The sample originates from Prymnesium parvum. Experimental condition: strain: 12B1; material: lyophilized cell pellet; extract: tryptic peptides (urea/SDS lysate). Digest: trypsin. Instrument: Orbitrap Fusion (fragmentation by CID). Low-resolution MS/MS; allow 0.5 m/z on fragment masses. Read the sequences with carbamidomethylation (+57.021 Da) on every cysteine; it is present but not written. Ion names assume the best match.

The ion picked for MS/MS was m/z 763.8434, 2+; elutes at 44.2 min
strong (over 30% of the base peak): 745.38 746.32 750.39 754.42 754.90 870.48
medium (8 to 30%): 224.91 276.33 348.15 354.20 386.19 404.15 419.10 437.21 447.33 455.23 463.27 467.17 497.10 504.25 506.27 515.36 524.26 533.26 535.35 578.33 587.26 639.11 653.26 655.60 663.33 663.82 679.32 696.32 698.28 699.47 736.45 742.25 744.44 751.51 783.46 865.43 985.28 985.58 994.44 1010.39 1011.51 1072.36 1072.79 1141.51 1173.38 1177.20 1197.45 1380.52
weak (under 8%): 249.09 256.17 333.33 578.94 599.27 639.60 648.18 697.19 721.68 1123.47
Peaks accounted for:
y_3 +CKR: 463.27
y_4 +D: 578.33
y_5 +T: 679.32
y_6 +A: 750.39
y_7 +D: 865.43
y_8 +E: 994.44
y_9 +F: 1141.51
y_11++ +NA: 663.82
b_4: 386.19
b_5 +F: 533.26
y_9-H2O: 1123.47
b_5-H2O: 515.36
p-H2O++: 754.90
y_6 13C: 751.51
Hits:
1. ISNAFEDATDCKR	almost certain
Molecular formula: C62H99N19O24S; Calculated monoisotopic mass: 1525.6831 Da; Precursor error: -7.1 ppm; Bonds covered: 8 of 12; Measured neutral mass: 1525.672 Da; Order taken from the database: I1-S2, N3-A4, C11-R13